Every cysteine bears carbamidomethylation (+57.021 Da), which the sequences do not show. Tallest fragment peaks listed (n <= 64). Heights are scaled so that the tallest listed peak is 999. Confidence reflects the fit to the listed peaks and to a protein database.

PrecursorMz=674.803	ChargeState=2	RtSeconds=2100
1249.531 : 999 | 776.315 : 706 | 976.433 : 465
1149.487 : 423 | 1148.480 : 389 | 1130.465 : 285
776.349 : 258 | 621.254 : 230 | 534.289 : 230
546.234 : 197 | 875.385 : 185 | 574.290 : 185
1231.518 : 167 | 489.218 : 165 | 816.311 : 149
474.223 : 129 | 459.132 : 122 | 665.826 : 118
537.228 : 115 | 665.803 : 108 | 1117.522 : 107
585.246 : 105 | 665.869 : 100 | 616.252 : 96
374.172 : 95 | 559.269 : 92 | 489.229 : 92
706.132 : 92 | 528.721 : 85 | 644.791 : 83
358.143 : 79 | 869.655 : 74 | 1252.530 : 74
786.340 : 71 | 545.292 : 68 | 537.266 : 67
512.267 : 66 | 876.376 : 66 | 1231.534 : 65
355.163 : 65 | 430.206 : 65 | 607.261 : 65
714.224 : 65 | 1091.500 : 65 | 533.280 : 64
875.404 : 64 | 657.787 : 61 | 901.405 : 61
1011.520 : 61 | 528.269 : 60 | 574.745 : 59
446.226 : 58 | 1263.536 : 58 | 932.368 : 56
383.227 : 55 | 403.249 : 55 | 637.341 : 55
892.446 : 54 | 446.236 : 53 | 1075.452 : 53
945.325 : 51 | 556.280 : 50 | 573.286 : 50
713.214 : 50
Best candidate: VTGDTVY[Phospho]NMLR
P(correct): 99%
Modifications: phosphorylation on Y7
Explained intensity: 54%
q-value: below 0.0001
Species: Homo sapiens
Residues whose order the peaks leave open: N8-R11
Matched peaks: 1249.531 -> y10, 776.315 -> y5, 976.433 -> y7, 1149.487 -> y9 isotope, 1148.480 -> y9, 1130.465 -> y9-H2O, 546.234 -> y8 2+, 875.385 -> y6, 1231.518 -> y10-H2O, 816.311 -> b7, 474.223 -> b5, 537.228 -> y8-H2O 2+, 665.803 -> precursor-H2O 2+, 545.292 -> a6, 355.163 -> b4-H2O, 533.280 -> y4, 574.745 -> y9 2+, 446.226 -> a5, 573.286 -> b6

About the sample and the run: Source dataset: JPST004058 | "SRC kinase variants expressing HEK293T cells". The origin of the sample is Homo sapiens. Sample details: strain: HEK293T; material: cell lysate; extract: TiO2 phosphopeptide enrichment. The enzyme used for digestion was trypsin.